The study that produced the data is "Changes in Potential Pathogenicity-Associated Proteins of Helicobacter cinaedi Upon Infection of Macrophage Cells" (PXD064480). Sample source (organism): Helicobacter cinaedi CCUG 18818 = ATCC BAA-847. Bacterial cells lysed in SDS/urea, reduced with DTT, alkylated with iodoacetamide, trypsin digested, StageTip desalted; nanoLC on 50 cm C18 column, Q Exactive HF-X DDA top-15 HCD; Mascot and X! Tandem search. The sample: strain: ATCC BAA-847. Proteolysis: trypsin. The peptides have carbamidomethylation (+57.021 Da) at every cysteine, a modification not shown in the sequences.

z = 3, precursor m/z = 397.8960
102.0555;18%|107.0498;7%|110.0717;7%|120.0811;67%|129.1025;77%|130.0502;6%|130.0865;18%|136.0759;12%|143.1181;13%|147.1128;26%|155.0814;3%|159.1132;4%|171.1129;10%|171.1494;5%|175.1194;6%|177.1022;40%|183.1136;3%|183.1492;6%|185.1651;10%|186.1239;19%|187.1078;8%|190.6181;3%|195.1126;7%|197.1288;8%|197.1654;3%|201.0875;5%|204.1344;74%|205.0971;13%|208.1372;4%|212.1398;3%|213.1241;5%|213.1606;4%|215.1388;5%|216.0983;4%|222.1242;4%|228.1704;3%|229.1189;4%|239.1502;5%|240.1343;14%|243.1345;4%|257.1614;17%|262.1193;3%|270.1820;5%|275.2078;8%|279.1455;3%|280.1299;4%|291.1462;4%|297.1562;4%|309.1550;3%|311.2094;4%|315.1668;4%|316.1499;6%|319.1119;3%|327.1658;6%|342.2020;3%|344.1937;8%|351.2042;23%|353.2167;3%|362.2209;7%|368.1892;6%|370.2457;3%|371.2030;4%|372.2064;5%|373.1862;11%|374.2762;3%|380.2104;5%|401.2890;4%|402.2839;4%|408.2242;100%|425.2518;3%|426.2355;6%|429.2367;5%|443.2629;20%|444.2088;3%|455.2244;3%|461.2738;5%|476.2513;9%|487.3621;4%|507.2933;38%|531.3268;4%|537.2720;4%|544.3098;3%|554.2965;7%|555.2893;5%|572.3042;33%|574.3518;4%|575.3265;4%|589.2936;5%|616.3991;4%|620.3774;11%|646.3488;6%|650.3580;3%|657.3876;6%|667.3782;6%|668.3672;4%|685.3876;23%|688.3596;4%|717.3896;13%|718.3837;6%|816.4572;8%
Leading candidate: KQSVELVGFGK
Chance of being right: 0.99
Competing matches: -
Modified residues: none | Formula: C54H90N14O16 | Error: +0.2 ppm | Share of listed intensity explained: 71% | Bond coverage: 9 of 10 | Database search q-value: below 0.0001 | Measured neutral mass: 1190.666 Da | Order not shown by the fragments: K1-Q2
Ion assignments:
- 102.0555: immonium E
- 120.0811: b2-H2O^2+
- 129.1025: y1-H2O
- 130.0865: y1-NH3
- 147.1128: y1
- 177.1022: internal GF-CO
- 185.1651: internal LV-CO
- 186.1239: y2-H2O
- 187.1078: y2-NH3
- 204.1344: y2
- 205.0971: internal GF
- 213.1606: internal LV
- 215.1388: internal EL-CO
- 216.0983: internal QS
- 229.1189: internal VE
- 239.1502: b2-H2O
- 240.1343: b2-NH3
- 243.1345: internal EL
- 257.1614: b2
- 262.1193: internal GFG
- 270.1820: internal LVG
- 297.1562: internal QSV-H2O
- 315.1668: internal QSV
- 316.1499: internal SVE
- 327.1658: b3-NH3
- 342.2020: internal VEL
- 344.1937: b3
- 351.2042: y3
- 408.2242: y4
- 425.2518: b4-H2O
- 426.2355: b4-NH3
- 429.2367: internal SVEL
- 443.2629: b4
- 444.2088: internal QSVE
- 507.2933: y5
- 544.3098: a5
- 554.2965: b5-H2O
- 572.3042: b5
- 620.3774: y6
- 667.3782: b6-H2O
- 668.3672: b6-NH3
- 685.3876: b6